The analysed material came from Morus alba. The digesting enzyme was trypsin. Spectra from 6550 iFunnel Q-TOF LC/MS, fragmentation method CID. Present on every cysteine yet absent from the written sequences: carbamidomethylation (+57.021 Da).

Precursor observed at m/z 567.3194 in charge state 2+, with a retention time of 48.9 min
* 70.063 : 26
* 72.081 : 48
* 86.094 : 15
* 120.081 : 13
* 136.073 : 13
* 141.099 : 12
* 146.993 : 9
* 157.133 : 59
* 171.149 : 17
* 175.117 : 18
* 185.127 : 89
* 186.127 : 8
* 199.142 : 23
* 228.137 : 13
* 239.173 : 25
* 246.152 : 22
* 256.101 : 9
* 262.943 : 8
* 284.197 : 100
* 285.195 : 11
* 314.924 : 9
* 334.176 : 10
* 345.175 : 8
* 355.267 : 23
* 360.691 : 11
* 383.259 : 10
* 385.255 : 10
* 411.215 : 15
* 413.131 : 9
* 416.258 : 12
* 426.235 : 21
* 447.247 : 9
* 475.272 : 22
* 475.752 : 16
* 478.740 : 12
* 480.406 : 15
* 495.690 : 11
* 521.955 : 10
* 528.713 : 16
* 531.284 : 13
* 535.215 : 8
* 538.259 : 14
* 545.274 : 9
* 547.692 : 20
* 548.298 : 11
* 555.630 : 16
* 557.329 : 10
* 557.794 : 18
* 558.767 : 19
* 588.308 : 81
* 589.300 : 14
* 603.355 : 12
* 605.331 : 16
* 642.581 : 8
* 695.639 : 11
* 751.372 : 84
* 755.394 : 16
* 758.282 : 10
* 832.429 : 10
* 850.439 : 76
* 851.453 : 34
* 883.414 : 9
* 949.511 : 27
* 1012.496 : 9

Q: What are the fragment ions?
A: [(175.117, "y1 +R"), (246.152, "y2 +A"), (416.258, "y4 +GL"), (531.284, "y5 +D"), (588.308, "y6 +G"), (751.372, "y7 +Y"), (850.439, "y8 +V"), (949.511, "y9 +V"), (185.127, "b2 +AL"), (284.197, "b3 +V"), (383.259, "b4 +V"), (603.355, "b6 +YG"), (832.429, "y8-18"), (157.133, "a2"), (355.267, "a4"), (171.149, "internal VV-28"), (199.142, "internal VV"), (72.081, "immonium V"), (86.094, "immonium L/I"), (136.073, "immonium Y")]

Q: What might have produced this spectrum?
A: ALVVYGDGLAR
Confidence: high
Other possibilities: none close

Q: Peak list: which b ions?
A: b2, b3, b4 and b6.

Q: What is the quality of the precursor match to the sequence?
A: The error is +0.2 ppm relative to the theoretical m/z of 567.3193.

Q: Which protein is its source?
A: Uncharacterized protein (L484_019511, W9RBP9, Morus notabilis), residues 8 to 18.

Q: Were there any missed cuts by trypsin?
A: There are none.